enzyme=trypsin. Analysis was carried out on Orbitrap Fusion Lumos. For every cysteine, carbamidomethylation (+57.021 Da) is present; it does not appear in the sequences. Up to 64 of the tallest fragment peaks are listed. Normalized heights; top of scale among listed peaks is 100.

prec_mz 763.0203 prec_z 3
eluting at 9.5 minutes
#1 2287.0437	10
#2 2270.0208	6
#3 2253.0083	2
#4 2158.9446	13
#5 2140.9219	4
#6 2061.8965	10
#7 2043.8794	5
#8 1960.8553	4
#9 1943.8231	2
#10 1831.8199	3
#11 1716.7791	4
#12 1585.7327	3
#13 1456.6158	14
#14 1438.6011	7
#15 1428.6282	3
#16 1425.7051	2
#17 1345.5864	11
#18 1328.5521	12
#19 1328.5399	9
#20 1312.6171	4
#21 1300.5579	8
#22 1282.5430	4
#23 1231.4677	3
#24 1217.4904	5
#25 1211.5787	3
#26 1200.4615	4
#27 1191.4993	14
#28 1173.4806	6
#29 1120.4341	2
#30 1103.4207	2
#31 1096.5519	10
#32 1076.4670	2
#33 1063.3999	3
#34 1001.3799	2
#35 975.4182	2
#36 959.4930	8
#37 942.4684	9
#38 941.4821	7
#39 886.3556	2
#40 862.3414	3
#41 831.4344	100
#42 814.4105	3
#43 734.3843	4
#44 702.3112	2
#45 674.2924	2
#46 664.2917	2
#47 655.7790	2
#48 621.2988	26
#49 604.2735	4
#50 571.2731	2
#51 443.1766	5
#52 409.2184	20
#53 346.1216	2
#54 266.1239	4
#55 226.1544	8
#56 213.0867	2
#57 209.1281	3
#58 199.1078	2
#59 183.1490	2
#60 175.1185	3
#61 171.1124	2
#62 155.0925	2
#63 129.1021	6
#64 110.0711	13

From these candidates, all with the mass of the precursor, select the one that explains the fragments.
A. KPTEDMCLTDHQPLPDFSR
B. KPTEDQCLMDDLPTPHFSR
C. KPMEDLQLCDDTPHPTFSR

A

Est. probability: 99%
Assigned peaks:
110.0711,immonium H
171.1124,internal-PT-CO
175.1185,y1
199.1078,internal-PT
209.1281,b2-NH3
213.0867,internal-PD
226.1544,b2
266.1239,internal-HQ
346.1216,internal-TED
409.2184,y3
443.1766,internal-PTED
571.2731,b5
604.2735,y5-NH3
621.2988,y5
655.7790,b11-H2O(2+)
702.3112,b6
734.3843,y6
814.4105,y7-NH3
831.4344,y7
862.3414,b7
941.4821,y8-H2O
942.4684,y8-NH3
959.4930,y8
975.4182,b8
1076.4670,b9
1096.5519,y9
1173.4806,b10-H2O
1191.4993,b10
1211.5787,y10
1300.5579,a11
1312.6171,y11
1328.5521,b11
1425.7051,y12
1428.6282,a12
1438.6011,b12-H2O
1456.6158,b12
1585.7327,y13
1716.7791,y14
1831.8199,y15
1943.8231,y16-NH3
1960.8553,y16
2043.8794,y17-H2O
2061.8965,y17
2140.9219,y18-H2O
2158.9446,y18
2287.0437,precursor